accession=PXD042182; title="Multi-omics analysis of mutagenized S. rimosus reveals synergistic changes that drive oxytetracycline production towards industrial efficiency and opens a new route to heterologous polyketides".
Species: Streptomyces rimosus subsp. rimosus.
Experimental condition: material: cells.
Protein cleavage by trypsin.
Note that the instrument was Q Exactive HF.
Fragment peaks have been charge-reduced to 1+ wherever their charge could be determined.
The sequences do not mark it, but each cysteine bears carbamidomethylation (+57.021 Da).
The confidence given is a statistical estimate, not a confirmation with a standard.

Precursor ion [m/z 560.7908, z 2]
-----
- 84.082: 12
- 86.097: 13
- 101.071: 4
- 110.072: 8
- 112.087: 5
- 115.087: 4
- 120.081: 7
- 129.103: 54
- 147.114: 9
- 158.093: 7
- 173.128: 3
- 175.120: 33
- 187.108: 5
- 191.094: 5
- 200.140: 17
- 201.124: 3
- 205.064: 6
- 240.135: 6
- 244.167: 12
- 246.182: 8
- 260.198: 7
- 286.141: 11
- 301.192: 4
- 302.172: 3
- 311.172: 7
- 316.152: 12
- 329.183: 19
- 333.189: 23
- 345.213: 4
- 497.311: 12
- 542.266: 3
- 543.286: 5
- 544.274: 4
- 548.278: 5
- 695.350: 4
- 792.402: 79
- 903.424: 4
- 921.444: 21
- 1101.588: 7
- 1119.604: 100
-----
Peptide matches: {"AKEPFTNSAR": "99%"}
Mods: none
Chemical formula: C48H77N15O16
Calculated mass: 1119.5673 Da
Precursor mass error: -0.2 ppm
Share of listed intensity explained: 43%
Bonds covered: 6 of 9
Neutral mass: 1119.567 Da
Ions assigned:
84.082	immonium K-NH3
112.087	immonium R-NH3
120.081	immonium F
158.093	y1-NH3+
175.120	y1+
200.140	b2+
311.172	b3-H2O+
329.183	b3+
333.189	y3+
548.278	y5+
695.350	y6+
792.402	y7+
921.444	y8+